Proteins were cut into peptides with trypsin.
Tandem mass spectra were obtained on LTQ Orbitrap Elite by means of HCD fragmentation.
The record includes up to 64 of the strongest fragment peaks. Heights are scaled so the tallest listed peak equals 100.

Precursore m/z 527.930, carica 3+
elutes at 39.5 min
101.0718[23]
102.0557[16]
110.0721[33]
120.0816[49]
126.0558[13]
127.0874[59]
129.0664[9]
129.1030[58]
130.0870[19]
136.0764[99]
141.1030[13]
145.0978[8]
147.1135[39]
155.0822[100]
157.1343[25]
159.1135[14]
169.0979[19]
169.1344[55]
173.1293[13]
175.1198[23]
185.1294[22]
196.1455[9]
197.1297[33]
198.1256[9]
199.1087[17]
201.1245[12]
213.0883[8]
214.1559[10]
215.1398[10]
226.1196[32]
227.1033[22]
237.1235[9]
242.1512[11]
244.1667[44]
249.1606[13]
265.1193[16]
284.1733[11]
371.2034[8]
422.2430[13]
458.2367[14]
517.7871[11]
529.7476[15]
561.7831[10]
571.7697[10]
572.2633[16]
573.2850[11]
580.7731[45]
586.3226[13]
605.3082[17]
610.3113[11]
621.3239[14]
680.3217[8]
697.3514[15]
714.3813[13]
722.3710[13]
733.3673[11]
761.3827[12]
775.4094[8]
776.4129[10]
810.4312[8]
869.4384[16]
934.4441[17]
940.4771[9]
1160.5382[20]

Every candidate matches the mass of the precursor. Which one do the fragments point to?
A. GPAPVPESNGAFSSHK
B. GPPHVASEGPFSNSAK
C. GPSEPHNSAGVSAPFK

A, sequence GPAPVPESNGAFSSHK. The matched b and y ions number 12 for A, 2 for B and 2 for C.

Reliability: 99%
Peak assignments:
m/z 102.0557: immonium E
m/z 110.0721: immonium H
m/z 120.0816: immonium F
m/z 127.0874: a2
m/z 129.1030: y1-H2O
m/z 130.0870: y1-NH3
m/z 147.1135: y1
m/z 155.0822: b2
m/z 198.1256: a3
m/z 226.1196: b3
m/z 284.1733: y2
m/z 371.2034: y3
m/z 422.2430: b5
m/z 458.2367: y4
m/z 571.7697: y11-H2O(2+)
m/z 572.2633: y11-NH3(2+)
m/z 580.7731: y11(2+)
m/z 605.3082: y5
m/z 733.3673: y7
m/z 934.4441: y9
m/z 1160.5382: y11